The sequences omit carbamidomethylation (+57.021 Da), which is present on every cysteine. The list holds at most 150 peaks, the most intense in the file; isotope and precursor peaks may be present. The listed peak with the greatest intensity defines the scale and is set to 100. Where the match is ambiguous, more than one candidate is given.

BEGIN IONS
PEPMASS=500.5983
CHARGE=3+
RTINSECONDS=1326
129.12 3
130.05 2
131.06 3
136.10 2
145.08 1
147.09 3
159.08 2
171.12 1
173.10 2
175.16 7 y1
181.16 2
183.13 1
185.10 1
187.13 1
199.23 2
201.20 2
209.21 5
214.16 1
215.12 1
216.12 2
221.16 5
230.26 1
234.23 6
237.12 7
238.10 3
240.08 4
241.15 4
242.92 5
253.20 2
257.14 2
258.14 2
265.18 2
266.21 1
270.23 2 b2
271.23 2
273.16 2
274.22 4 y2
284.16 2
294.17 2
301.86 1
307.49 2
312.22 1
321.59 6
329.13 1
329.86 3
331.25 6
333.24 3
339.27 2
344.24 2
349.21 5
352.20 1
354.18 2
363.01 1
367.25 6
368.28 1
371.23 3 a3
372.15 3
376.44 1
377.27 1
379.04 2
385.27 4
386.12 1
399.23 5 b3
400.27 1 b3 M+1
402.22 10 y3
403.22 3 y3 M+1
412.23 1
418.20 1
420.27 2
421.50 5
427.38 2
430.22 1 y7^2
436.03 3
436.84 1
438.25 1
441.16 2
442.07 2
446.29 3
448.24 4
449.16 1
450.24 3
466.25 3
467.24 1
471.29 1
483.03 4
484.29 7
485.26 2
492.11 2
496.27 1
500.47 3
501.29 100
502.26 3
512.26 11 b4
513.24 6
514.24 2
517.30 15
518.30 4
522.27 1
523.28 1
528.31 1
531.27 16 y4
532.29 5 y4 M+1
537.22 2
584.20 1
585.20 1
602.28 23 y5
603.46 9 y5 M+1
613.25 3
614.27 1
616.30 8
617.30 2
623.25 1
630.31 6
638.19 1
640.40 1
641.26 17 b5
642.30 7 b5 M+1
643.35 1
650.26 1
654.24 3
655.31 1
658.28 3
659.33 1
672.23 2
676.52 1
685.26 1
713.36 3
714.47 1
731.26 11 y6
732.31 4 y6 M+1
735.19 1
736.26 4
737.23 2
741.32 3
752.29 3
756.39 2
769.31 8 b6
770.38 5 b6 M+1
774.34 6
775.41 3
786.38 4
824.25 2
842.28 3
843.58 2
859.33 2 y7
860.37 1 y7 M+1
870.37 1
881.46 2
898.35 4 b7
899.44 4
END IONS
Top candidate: IRELEQEAEQVR
Estimated confidence: almost certain, 99%
Runners-up: n/a
Modifications: none
Elemental formula: C62H106N20O23
Theoretical neutral mass: 1498.7740 Da
Precursor error: -0.6 ppm
Intensity explained: 27%
Cleavages seen: 10 of 11
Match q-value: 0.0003
From protein: Kinesin-like protein KIF7 (KIF7, Q2M1P5)
Neutral mass: 1498.773 Da
Residues the ladder does not order: I1-R2

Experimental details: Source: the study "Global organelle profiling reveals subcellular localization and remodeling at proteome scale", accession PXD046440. The study covers Homo sapiens and Human coronavirus OC43. Sample conditions: strain: HEK293; material: cells. The enzyme used for digestion was trypsin. Acquisition: HCD on Orbitrap Fusion Lumos. Fragment m/z values are accurate only to about 0.5.